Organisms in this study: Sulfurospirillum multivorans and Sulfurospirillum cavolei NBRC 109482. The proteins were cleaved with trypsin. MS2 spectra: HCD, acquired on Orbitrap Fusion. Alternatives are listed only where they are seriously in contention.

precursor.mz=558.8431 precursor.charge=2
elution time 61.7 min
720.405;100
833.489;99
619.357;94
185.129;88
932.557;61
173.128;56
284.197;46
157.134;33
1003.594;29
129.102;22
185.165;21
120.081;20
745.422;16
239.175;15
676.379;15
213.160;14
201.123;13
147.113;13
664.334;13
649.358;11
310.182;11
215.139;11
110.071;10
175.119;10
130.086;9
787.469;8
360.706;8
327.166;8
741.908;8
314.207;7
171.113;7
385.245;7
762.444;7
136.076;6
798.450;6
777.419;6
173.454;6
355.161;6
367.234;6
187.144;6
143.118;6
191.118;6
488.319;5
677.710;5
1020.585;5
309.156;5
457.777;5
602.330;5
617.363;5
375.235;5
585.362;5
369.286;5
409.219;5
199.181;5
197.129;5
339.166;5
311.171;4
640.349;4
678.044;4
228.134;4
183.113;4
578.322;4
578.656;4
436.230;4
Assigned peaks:
m/z 120.081: imm(F)
m/z 143.118: internal AV-CO
m/z 157.134: a2
m/z 171.113: internal AV
m/z 175.119: y1
m/z 185.129: b2
m/z 185.165: internal VI-CO
m/z 187.144: internal IT-CO
m/z 197.129: internal IT-H2O
m/z 213.160: internal VI
m/z 215.139: internal IT
m/z 284.197: b3
m/z 310.182: y5 2+
m/z 314.207: internal VIT
m/z 360.706: y6 2+
m/z 385.245: internal AVIT
m/z 409.219: y3
m/z 457.777: y8-H2O 2+
m/z 602.330: y5-NH3
m/z 619.357: y5
m/z 720.405: y6
m/z 833.489: y7
m/z 932.557: y8
m/z 1003.594: y9
ID: IAVITPLFSR (confidence 99%)
Formula: C53H89N13O13; Explained intensity: 67%; Organism: Sulfurospirillum multivorans; Residues whose order the peaks leave open: P6-L7, F8-S9